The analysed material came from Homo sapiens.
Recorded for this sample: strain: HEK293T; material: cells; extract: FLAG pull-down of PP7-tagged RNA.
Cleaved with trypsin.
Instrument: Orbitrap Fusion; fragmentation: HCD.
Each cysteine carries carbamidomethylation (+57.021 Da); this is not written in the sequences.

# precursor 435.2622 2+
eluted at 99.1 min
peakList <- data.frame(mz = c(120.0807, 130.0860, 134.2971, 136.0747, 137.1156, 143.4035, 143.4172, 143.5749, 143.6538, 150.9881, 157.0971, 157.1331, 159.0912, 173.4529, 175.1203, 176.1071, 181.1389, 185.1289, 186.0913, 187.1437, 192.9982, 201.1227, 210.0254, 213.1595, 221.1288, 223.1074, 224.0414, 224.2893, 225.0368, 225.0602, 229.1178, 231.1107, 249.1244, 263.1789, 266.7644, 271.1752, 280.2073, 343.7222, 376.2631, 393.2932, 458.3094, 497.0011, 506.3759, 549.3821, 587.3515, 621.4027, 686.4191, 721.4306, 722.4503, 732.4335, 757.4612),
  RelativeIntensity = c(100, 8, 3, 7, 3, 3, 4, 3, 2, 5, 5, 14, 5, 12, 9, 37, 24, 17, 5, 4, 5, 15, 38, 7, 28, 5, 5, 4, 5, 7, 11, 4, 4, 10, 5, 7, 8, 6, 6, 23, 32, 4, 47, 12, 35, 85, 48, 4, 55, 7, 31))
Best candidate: FTDILVR[Label:13C(6)] (99%)
Mods: a heavy SILAC label on R7; Theoretical neutral mass: 868.5114 Da; Precursor error: -1.8 ppm; Explained intensity: 51%; Cleavages seen: 6 of 6; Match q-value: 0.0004; From protein: ATP-dependent RNA helicase DHX15 (DHX15, O43143); Location: 146-152; Observed mass: 868.510 Da
Ion assignments: {"120.0807": "imm(F)", "181.1389": "y1", "201.1227": "int DI-CO", "213.1595": "int LV", "221.1288": "a2", "229.1178": "int DI", "231.1107": "b2-H2O", "249.1244": "b2", "263.1789": "y2-NH3", "280.2073": "y2", "376.2631": "y3-NH3", "393.2932": "y3", "506.3759": "y4", "621.4027": "y5", "722.4503": "y6"}